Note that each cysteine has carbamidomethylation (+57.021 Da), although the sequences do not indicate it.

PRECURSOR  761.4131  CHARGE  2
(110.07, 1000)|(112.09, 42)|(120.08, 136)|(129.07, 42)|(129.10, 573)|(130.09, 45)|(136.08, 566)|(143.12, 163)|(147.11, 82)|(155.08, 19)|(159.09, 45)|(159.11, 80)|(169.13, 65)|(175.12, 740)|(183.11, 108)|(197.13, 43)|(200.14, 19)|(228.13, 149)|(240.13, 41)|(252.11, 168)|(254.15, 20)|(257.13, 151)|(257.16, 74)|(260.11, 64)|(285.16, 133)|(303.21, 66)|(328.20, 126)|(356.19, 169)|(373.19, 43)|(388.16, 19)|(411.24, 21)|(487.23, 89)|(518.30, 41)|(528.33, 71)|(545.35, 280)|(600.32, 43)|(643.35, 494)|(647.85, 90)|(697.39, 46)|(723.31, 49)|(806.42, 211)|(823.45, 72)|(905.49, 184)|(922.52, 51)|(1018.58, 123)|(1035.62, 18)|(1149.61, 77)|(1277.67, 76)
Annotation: y1 at 175.12, y4 at 545.35, y7 at 922.52, y8++ at 518.30, y11++ at 647.85, y12++ at 697.39, b2 at 129.07, b3 at 228.13, b4 at 285.16, b5 at 356.19, b6 at 487.23, b7 at 600.32, y4-NH3 at 528.33, y5-NH3 at 643.35, y6-NH3 at 806.42, y7-NH3 at 905.49, y8-NH3 at 1018.58, y9-NH3 at 1149.61, y11-NH3 at 1277.67, a3 at 200.14, a4 at 257.16, a5 at 328.20, GAM internal at 260.11, GAML internal at 373.19, immonium R-NH3 at 112.09, immonium Y at 136.08
First choice: GAVGAMLVYDITRR [99%]
PTMs: none
Formula: C66H112N20O19S
Calculated monoisotopic mass: 1520.8133 Da
Intensity explained: 58%
Observed mass: 1520.812 Da
Order taken from the database: G1-A2, V8-D10, I11-R13

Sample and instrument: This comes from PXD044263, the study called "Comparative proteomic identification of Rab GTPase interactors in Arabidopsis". Organism: Arabidopsis thaliana. Experimental condition: strain: Col-0; material: roots; treatment: naphthyl acetic acid; dose: 5 µM; time: 3 days after treatment (17 days growth); medium: 0.3x Murashige and Skoog, 1% sucrose, liquid; extract: anti-GFP co-immunoprecipitation of crosslinked microsomes. The protease used was trypsin. Measurements were performed with Q Exactive as the instrument.